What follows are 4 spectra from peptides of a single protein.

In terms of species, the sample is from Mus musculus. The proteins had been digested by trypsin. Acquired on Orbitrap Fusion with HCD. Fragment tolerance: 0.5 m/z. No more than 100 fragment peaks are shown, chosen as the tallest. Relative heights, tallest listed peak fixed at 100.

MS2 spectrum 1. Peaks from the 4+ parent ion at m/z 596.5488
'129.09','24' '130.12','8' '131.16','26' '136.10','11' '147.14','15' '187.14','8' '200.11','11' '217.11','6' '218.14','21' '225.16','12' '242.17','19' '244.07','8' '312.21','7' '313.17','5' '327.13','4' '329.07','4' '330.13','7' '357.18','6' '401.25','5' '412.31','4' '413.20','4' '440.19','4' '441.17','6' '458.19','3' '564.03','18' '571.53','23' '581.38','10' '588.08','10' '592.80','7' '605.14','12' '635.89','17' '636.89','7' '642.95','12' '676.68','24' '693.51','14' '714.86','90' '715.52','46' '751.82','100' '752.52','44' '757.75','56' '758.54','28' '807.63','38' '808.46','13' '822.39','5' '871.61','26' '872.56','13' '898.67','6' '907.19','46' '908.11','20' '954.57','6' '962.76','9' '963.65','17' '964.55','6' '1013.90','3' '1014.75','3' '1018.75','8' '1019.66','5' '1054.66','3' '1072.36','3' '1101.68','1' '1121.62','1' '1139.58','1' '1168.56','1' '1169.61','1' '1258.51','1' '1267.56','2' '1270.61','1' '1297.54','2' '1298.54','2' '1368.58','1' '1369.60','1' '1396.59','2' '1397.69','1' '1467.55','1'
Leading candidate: LQDTIAKVEDEYRAFQEEAK
Conf.: very high, 99%
Labelled peaks:
- 147.14: y1
- 218.14: y2
- 822.39: y7
- 1270.61: y10
- 635.89: y10++
- 693.51: y11++
- 807.63: y13++
- 871.61: y14++
- 581.38: y14+++
- 907.19: y15++
- 605.14: y15+++
- 963.65: y16++
- 642.95: y16+++
- 1013.90: y17++
- 676.68: y17+++
- 714.86: y18+++
- 242.17: b2
- 357.18: b3
- 129.09: y1-H2O
- 200.11: y2-H2O
- 330.13: y3-NH3
- 225.16: b2-NH3
- 440.19: b4-H2O
- 441.17: b4-NH3
- 752.52: b7-H2O
- 571.53: y9++ or b5
- 757.75: y12++ or y19+++
- 136.10: imm(Y)

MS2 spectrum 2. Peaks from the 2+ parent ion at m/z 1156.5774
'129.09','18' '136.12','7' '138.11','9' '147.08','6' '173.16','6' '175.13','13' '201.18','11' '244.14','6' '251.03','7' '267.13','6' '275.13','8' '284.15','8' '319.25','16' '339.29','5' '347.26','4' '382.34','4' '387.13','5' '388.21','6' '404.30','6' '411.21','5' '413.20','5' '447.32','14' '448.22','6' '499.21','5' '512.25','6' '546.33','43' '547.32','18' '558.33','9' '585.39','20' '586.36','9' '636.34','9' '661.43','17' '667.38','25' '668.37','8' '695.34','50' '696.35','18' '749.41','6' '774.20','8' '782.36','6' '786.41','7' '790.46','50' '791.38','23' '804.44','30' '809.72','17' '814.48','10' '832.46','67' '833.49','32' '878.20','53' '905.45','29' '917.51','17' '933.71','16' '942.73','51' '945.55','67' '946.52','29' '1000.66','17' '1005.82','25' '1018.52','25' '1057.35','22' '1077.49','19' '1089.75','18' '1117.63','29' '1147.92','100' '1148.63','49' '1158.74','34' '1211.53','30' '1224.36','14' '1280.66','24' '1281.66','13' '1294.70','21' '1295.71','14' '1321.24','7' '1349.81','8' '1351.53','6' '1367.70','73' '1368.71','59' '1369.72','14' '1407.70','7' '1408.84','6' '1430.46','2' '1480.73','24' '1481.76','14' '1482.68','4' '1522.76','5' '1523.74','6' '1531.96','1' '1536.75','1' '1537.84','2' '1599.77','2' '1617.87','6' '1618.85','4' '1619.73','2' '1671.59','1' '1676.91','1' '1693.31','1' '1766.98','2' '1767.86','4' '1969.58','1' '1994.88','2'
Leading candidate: SLLDEHHISYVIDEDVKSGR
Conf.: very high, 99%
Labelled peaks:
- 175.13: y1
- 319.25: y3
- 447.32: y4
- 546.33: y5
- 661.43: y6
- 790.46: y7
- 905.45: y8
- 1018.52: y9
- 1117.63: y10
- 1280.66: y11
- 1367.70: y12
- 1480.73: y13
- 1617.87: y14
- 809.72: y14++
- 878.20: y15++
- 942.73: y16++
- 201.18: b2
- 558.33: b5
- 695.34: b6
- 832.46: b7
- 945.55: b8
- 1294.70: b11
- 1407.70: b12
- 1522.76: b13
- 1766.98: b15
- 1349.81: y12-H2O
- 1599.77: y14-H2O
- 411.21: b4-H2O
- 814.48: b7-H2O
- 173.16: a2
- 667.38: a6
- 804.44: a7
- 917.51: a8
- 933.71: b16++ or y16-H2O++
- 1147.92: parent-H2O++
- 136.12: imm(Y)
- 547.32: y5 13C
- 696.35: b6 13C
- 791.38: y7 13C
- 833.49: b7 13C
- 946.52: b8 13C
- 1281.66: y11 13C
- 1295.71: b11 13C
- 1368.71: y12 13C
- 1408.84: b12 13C
- 1481.76: y13 13C
- 1523.74: b13 13C
- 1618.85: y14 13C

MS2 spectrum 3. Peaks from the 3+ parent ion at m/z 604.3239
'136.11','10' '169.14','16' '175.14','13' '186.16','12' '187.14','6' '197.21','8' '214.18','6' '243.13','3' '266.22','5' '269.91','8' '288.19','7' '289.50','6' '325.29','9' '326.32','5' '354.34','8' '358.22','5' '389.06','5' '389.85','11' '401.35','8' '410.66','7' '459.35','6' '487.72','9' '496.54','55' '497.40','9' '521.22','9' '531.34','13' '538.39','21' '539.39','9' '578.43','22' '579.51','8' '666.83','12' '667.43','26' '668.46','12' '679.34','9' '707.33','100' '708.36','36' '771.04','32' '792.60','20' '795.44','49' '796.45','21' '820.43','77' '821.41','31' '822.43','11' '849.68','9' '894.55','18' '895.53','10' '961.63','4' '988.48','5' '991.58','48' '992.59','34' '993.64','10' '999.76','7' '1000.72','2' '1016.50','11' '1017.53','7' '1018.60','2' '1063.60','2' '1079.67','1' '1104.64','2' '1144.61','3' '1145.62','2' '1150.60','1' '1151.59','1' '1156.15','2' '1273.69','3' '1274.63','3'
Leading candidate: RSNYGELPVQEHLLR
Conf.: very high, 99%
Labelled peaks:
- 175.14: y1
- 288.19: y2
- 401.35: y3
- 538.39: y4
- 269.91: y4++
- 667.43: y5
- 795.44: y6
- 894.55: y7
- 991.58: y8
- 496.54: y8++
- 1104.64: y9
- 358.22: b3
- 521.22: b4
- 578.43: b5
- 707.33: b6
- 354.34: b6++
- 820.43: b7
- 410.66: b7++
- 459.35: b8++
- 1016.50: b9
- 1144.61: b10
- 1273.69: b11
- 679.34: a6
- 136.11: imm(Y)
- 539.39: y4 13C
- 579.51: b5 13C
- 668.46: y5 13C
- 708.36: b6 13C
- 796.45: y6 13C
- 821.41: b7 13C
- 895.53: y7 13C
- 992.59: y8 13C
- 1017.53: b9 13C
- 1145.62: b10 13C
- 1274.63: b11 13C

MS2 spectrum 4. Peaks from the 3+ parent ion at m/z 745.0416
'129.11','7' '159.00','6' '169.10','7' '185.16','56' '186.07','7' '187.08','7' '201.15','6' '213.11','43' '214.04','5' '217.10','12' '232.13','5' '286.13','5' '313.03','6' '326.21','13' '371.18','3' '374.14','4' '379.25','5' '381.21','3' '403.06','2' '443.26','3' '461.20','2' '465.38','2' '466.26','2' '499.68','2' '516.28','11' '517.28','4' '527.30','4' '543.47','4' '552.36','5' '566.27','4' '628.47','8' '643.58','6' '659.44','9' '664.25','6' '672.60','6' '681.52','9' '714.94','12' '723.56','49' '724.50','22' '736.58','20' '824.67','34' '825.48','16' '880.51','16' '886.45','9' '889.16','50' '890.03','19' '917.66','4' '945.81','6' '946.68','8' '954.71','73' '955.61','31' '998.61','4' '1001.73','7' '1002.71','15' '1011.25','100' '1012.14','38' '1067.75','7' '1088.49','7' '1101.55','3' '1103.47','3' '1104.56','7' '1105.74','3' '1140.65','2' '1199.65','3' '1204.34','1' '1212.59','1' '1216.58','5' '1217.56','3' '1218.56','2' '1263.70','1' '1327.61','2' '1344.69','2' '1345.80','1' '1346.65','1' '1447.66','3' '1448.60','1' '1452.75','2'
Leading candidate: VILMESLCQQSDKLEHFGR
Conf.: very high, 99%
Labelled peaks:
- 232.13: y2
- 379.25: y3
- 516.28: y4
- 886.45: y7
- 1088.49: y9
- 1216.58: y10
- 1344.69: y11
- 1447.66: y12
- 824.67: y14++
- 889.16: y15++
- 954.71: y16++
- 1011.25: y17++
- 1067.75: y18++
- 213.11: b2
- 326.21: b3
- 1327.61: y11-NH3
- 1002.71: y17-NH3++
- 185.16: a2
- 517.28: y4 13C
- 1217.56: y10 13C
- 1345.80: y11 13C
- 1448.60: y12 13C

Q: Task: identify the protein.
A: Cytospin-A (Specc1l, Q2KN98).

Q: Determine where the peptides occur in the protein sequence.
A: VILMESLCQQSDKLEHFGR (444-462), SLLDEHHISYVIDEDVKSGR (469-488), LQDTIAKVEDEYRAFQEEAK (641-660), RSNYGELPVQEHLLR (906-920).

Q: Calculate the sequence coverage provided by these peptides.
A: The protein has 1118 residues and they cover 74 of them (7%).